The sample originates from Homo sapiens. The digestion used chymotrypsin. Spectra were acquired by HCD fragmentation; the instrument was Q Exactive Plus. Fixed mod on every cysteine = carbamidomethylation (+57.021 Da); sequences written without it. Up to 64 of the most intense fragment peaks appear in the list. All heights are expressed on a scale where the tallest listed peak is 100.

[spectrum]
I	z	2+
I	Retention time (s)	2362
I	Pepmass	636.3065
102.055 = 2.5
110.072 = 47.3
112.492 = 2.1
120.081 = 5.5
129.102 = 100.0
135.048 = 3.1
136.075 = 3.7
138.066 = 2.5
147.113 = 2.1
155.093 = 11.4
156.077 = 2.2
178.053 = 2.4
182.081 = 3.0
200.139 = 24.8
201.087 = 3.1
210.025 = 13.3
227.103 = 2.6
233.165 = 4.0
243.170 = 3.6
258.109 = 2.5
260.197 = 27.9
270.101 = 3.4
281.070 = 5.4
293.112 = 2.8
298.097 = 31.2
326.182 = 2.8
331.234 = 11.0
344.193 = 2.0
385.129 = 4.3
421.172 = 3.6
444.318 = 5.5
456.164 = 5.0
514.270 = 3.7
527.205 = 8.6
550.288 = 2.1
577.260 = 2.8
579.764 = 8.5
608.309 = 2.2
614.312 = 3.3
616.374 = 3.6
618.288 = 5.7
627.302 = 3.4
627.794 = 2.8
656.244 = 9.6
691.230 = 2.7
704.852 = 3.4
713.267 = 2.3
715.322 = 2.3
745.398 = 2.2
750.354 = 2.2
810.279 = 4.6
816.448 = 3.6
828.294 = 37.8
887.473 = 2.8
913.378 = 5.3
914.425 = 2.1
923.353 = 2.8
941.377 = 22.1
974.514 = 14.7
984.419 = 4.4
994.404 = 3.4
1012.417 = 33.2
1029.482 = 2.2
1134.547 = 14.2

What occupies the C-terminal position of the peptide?
Leucine or isoleucine, symbol L/I.

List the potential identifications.
HCSAAEGDIAKL
How sure: very high

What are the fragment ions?
260.20: y2; 331.23: y3; 444.32: y4; 816.45: y8; 974.51: y10; 1134.55: y11; 298.10: b2; 385.13: b3; 456.16: b4; 527.21: b5; 656.24: b6; 713.27: b7; 828.29: b8; 941.38: b9; 1012.42: b10; 243.17: y2-NH3; 810.28: b8-H2O; 994.40: b10-H2O; 270.10: a2; 913.38: a9; 984.42: a10; 627.30: parent-H2O++; 627.79: parent-NH3++; 200.14: int AK; 201.09: int AE; 258.11: int AEG; 102.06: imm. E; 110.07: imm. H

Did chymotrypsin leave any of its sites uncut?
There are none.

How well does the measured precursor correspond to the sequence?
Expected m/z 636.3061; deviation +0.7 ppm.

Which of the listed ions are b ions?
b2, b3, b4, b5, b6, b7, b8, b9 and b10.